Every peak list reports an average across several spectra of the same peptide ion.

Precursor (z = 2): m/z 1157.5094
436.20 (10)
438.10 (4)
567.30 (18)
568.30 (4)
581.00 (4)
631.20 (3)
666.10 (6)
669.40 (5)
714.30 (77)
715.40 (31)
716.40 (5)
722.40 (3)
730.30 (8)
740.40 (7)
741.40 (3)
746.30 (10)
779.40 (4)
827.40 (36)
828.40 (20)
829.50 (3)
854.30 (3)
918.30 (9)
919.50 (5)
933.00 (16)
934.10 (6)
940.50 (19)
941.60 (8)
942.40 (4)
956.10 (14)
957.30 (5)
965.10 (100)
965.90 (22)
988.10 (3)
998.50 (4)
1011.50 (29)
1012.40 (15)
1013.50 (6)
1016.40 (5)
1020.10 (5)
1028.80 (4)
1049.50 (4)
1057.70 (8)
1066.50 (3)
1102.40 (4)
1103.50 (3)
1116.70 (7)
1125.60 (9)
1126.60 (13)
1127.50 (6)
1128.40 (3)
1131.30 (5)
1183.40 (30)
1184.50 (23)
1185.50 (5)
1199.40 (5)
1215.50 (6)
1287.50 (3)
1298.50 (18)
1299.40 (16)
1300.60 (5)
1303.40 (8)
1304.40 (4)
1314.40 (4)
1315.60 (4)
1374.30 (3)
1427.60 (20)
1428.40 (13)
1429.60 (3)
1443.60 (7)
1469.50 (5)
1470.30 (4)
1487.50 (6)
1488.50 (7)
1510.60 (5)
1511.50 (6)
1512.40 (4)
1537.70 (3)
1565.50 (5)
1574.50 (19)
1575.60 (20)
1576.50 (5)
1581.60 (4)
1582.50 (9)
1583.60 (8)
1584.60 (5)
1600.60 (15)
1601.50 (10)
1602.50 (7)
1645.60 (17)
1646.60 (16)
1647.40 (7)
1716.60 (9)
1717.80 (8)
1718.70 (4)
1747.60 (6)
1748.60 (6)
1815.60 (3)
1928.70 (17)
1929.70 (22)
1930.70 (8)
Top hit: AEGQPDAAM[Oxidation]EDGDALIFMNFR
Confidence in the match: secure
Lower-ranked matches: none
Modifications: oxidation on M9; Explained intensity: 71%; Backbone bonds with an ion: 14 of 20; Taxon: Escherichia coli; Order taken from the database: A1-Q4, P5-D6, N19-R21
Peak annotations:
y3	436.20
y4	567.30
y4 isotope	568.30
b7	669.40
y5	714.30
y5 isotope	715.40
b8-H2O	722.40
b8	740.40
b8 isotope	741.40
y6	827.40
y6 isotope	828.40
y7	940.50
y7 isotope	941.60
y17-H2O(2+)	956.10
y17(2+)	965.10
y8	1011.50
y8 isotope	1012.40
b10	1016.40
y9	1126.60
y9 isotope	1127.50
b11	1131.30
y10	1183.40
y10 isotope	1184.50
y11	1298.50
y11 isotope	1299.40
b13	1303.40
b13 isotope	1304.40
b14	1374.30
y12	1427.60
y12 isotope	1428.40
b15-H2O	1469.50
b15-H2O isotope	1470.30
b15	1487.50
y13	1574.50
y13 isotope	1575.60
b16-H2O	1582.50
b16	1600.60
b16 isotope	1601.50
y14	1645.60
y14 isotope	1646.60
y15	1716.60
b17	1747.60
b17 isotope	1748.60
y17	1928.70
y17 isotope	1929.70

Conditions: Taxonomy: Escherichia coli. Fragmentation used: CID. Fragment masses are of low resolution, good to about 0.5 m/z.